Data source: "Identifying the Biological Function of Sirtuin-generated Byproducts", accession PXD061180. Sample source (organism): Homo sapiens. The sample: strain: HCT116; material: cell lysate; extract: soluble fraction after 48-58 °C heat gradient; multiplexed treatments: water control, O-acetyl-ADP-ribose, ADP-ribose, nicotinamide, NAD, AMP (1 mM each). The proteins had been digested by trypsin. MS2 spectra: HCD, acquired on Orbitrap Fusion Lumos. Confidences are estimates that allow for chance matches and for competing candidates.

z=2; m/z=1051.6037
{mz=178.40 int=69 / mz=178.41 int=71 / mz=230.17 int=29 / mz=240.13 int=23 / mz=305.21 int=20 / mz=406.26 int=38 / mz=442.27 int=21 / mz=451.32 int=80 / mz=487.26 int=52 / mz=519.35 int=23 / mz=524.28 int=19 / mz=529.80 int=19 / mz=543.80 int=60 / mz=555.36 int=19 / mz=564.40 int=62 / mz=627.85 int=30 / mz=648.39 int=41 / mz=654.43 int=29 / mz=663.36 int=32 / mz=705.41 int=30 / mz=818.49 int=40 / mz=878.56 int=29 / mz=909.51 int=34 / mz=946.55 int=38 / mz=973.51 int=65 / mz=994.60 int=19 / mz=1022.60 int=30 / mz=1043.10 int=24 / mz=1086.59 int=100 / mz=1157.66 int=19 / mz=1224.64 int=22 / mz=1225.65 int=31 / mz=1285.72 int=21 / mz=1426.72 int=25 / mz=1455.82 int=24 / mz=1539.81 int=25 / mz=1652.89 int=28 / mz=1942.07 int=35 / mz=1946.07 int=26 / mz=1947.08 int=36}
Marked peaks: {"y1": 451.32, "y2": 564.40, "y5": 878.56, "b1": 406.26, "b2": 519.35, "b3": 648.39, "b4": 705.41, "b5": 818.49, "b6": 946.55, "b8": 1224.64, "parent-17^2": 1043.10, "tag ion": 305.21, "b8 isotope": 1225.65}
Proposed sequence: [TMTpro]-TLEGIQYDNSILK[TMTpro]
Confidence in the match: 99%
Mods: a TMTpro tag on the N-terminus and a TMTpro tag on K13 | Formula: C82[13C]14H158N18[15N]4O29 | Theoretical neutral mass: 2101.1916 Da | Mass error: +0.6 ppm | Share of listed intensity explained: 33% | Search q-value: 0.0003 | Source protein: Isoform 4 of Inhibitor of nuclear factor kappa-B kinase-interacting protein (IKBIP, Q70UQ0-4) | Protein positions: 324-336 | Protein's organism: Homo sapiens | Observed mass: 2101.193 Da | Order not shown by the fragments: Y7-D8, N9-I11